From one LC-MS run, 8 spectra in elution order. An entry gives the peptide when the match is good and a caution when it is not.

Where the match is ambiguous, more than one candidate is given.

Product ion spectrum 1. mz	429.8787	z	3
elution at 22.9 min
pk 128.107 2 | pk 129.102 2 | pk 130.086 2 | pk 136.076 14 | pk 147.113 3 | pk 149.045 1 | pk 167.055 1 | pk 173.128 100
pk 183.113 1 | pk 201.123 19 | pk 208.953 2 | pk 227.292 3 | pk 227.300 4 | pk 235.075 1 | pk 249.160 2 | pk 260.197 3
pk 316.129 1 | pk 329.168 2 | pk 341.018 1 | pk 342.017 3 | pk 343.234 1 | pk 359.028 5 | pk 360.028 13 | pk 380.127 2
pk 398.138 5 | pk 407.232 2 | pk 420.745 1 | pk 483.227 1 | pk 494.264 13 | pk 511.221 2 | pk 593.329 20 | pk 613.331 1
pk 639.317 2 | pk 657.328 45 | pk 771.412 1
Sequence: VRIDEYDYSK
Match confidence: 55%
Ion assignments: 136.076 is immonium Y | 147.113 is y1 | 130.086 is y1-NH3 | 129.102 is y1-H2O | 613.331 is b5

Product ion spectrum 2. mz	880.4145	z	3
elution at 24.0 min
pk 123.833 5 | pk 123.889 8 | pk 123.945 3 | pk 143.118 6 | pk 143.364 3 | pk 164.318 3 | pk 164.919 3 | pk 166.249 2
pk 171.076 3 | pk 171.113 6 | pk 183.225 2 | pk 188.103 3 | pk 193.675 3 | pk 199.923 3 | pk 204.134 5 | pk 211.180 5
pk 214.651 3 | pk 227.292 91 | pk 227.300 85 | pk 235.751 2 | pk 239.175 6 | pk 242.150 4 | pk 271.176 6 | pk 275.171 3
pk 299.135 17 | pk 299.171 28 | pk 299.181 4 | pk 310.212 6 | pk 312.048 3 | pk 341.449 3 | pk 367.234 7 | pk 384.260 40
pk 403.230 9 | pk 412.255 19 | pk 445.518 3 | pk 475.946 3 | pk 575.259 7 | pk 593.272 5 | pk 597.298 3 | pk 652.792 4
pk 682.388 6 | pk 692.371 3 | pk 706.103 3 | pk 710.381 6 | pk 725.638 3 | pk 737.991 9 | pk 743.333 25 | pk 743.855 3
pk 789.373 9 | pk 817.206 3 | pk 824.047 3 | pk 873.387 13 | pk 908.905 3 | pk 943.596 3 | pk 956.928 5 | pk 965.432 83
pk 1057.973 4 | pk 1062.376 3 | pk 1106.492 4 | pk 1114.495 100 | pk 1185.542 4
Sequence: GLAGLP[Oxidation]GQP[Oxidation]GPP[Oxidation]GHP[Oxidation]GPP[Oxidation]GEP[Oxidation]GTDGAAGK
Match confidence: 30%
Ion assignments: 1114.495 is y24++ | 965.432 is y21++ | 384.260 is a5 | 299.171 is b4 | 412.255 is b5 | 299.135 is internal P[Oxidation]GQ | 789.373 is y9 | 403.230 is y5 | 575.259 is internal P[Oxidation]GPP[Oxidation]GH | 682.388 is a8 | 271.176 is a4 | 710.381 is b8 | 143.118 is a2 | 171.113 is b2 | 956.928 is y21-NH3++ | 593.272 is y13++ | 204.134 is y2 | 1185.542 is y13 | 242.150 is b3 | 1057.973 is y23++ | 171.076 is internal P[Oxidation]G | 908.905 is y20++ | 692.371 is b8-H2O | 275.171 is y3

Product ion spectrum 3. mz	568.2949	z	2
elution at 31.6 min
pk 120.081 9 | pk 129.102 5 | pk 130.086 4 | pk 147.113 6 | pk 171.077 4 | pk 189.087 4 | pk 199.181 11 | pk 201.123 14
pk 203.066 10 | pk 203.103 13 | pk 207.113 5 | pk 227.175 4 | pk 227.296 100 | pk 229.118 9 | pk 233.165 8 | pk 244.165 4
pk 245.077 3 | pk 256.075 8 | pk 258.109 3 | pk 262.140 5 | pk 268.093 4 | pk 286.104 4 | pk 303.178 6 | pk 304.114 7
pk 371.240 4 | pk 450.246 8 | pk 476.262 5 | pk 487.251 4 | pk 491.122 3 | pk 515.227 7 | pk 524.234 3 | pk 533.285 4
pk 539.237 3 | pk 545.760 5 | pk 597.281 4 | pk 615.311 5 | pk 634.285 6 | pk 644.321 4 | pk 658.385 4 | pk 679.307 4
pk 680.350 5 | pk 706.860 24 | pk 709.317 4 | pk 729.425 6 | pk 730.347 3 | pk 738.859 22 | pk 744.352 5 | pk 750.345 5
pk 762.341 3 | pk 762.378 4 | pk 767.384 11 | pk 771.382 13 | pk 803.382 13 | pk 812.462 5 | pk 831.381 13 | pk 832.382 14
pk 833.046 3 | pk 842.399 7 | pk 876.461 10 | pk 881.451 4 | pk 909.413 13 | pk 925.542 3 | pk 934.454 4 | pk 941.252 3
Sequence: LIFQM[Oxidation]PQN[Deamidated]K
Match confidence: 90%
Error: +0.8 ppm; Explained intensity: 14%
Ion assignments: 909.413 is y7 | 199.181 is a2 | 120.081 is immonium F | 634.285 is y5 | 147.113 is y1 | 129.102 is y1-H2O | 262.140 is y2 | 227.175 is b2 | 487.251 is y4 | 130.086 is y1-NH3 | 762.341 is y6

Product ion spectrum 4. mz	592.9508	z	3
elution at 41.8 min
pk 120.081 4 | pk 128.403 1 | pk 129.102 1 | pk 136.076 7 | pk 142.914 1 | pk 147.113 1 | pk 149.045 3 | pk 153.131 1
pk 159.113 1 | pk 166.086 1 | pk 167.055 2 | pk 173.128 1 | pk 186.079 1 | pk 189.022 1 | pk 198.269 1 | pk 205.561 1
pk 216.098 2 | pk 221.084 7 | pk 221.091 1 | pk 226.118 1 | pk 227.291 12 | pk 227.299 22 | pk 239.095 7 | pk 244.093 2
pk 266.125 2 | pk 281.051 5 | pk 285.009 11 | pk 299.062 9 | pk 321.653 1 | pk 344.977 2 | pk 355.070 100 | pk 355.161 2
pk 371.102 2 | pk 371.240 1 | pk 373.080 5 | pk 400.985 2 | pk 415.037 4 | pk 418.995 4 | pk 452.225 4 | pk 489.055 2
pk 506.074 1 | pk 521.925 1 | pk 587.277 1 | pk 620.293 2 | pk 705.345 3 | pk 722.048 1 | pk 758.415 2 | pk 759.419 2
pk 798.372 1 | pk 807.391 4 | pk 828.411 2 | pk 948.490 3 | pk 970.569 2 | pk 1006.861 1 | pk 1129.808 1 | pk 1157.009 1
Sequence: YGFGLM[Dioxidation]QPEHDVPVR
Match confidence: 40%
Ion assignments: 136.076 is immonium Y | 807.391 is y14++ | 120.081 is immonium F | 705.345 is y12++ | 948.490 is y8 | 620.293 is y10++ | 221.091 is b2 | 587.277 is prec-NH3+++ | 371.240 is y3

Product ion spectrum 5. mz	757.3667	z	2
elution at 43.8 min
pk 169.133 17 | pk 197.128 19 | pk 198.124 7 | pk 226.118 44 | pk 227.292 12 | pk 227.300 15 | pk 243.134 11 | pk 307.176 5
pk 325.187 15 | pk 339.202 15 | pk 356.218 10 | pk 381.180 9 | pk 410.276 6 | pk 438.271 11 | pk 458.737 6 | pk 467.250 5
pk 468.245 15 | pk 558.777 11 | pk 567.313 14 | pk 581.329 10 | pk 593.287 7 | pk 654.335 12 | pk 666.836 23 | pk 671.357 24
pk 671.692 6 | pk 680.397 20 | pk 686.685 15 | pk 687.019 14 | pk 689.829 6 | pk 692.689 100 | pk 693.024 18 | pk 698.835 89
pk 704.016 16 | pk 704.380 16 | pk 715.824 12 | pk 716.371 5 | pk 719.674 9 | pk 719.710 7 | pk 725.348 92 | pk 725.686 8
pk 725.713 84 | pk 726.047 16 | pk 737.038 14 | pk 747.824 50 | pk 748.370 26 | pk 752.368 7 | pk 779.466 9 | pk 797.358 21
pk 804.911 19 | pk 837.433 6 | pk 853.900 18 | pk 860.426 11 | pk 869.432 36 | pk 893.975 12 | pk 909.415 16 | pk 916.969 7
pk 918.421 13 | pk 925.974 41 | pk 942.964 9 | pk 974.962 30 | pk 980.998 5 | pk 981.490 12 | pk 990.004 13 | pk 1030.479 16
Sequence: unidentified

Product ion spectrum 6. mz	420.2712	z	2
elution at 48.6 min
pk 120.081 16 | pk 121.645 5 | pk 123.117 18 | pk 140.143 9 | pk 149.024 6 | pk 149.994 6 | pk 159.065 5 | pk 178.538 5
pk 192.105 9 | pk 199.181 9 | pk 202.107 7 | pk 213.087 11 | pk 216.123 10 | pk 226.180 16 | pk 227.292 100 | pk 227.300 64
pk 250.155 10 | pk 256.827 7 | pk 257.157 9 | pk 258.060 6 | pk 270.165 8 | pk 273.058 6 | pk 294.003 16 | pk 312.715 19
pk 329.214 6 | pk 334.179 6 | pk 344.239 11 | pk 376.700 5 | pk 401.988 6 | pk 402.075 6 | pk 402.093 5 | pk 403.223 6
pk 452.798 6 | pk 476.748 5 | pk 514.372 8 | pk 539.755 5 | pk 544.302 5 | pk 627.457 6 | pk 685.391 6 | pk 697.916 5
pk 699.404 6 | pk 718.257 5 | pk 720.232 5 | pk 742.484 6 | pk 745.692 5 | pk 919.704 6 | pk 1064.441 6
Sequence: PDILILR
Match confidence: 60%
Ion assignments: 213.087 is b2 | 514.372 is y4 | 742.484 is y6 | 627.457 is y5

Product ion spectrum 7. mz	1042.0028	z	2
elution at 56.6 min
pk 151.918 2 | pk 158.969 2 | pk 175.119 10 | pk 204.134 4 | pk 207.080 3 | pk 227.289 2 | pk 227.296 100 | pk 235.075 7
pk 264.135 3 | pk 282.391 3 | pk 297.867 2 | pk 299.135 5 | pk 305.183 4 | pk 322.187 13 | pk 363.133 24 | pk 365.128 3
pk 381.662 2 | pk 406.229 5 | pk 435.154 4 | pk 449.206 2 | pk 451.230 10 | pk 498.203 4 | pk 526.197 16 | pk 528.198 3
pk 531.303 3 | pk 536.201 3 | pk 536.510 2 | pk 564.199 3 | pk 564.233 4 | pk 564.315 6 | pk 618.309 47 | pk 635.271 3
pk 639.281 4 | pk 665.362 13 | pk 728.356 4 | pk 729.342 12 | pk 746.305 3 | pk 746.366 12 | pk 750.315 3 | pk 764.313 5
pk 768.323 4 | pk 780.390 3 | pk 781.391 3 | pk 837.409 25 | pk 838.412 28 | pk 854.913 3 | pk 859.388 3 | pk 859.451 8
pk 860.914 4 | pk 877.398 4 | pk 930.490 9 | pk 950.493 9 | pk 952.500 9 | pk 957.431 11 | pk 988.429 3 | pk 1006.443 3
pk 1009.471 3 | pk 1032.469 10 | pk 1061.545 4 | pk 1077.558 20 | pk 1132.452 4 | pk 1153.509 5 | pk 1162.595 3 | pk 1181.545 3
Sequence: VTTM[Oxidation]DAELEFAIQPN[Deamidated]TTGK
Match confidence: 98%
Error: +4.0 ppm; Explained intensity: 30%
Ion assignments: 618.309 is y6 | 1077.558 is y10 | 729.342 is y7-NH3 | 746.366 is y7 | 930.490 is y9 | 859.451 is y8 | 406.229 is y4 | 764.313 is b7 | 1153.509 is b10 | 305.183 is y3 | 877.398 is b8 | 204.134 is y2 | 728.356 is y7-H2O | 564.233 is b5 | 435.154 is internal TM[Oxidation]DA | 746.305 is b7-H2O | 1006.443 is b9 | 988.429 is b9-H2O | 635.271 is b6 | 859.388 is b8-H2O | 449.206 is b4

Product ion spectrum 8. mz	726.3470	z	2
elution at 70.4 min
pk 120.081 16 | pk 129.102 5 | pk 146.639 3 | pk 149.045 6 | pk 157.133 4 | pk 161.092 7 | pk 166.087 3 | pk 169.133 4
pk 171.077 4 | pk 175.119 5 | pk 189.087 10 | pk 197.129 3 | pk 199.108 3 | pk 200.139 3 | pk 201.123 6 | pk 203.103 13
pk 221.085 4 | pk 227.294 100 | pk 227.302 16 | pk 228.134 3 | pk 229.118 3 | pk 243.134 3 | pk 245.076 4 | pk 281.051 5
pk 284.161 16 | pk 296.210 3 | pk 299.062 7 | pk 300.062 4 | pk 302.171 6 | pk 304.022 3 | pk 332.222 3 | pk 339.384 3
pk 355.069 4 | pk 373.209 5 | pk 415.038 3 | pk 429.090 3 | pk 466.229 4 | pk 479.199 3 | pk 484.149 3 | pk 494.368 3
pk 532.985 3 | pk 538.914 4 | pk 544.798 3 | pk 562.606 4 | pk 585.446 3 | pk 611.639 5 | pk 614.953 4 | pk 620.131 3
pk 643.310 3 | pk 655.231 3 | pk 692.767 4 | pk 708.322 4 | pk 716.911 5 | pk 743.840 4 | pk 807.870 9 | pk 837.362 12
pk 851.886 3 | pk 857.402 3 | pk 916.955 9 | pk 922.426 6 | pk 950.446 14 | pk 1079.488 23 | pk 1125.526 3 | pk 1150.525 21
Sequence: STLAEIEDW[Dioxidation]LDK
Match confidence: 85%
Error: -2.3 ppm; Explained intensity: 28%; Protein: Myoferlin (MYOF, Q9NZM1); Organism: Homo sapiens
Ion assignments: 1079.488 is y8 | 1150.525 is y9 | 284.161 is b3-H2O | 950.446 is y7 | 837.362 is y6 | 189.087 is b2 | 161.092 is a2 | 302.171 is b3 | 373.209 is b4 | 129.102 is y1-H2O | 171.077 is b2-H2O | 708.322 is y5

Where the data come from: Sample organism: Homo sapiens. Enzymatic digestion was performed using trypsin. Measured on Orbitrap Exploris 480 (HCD).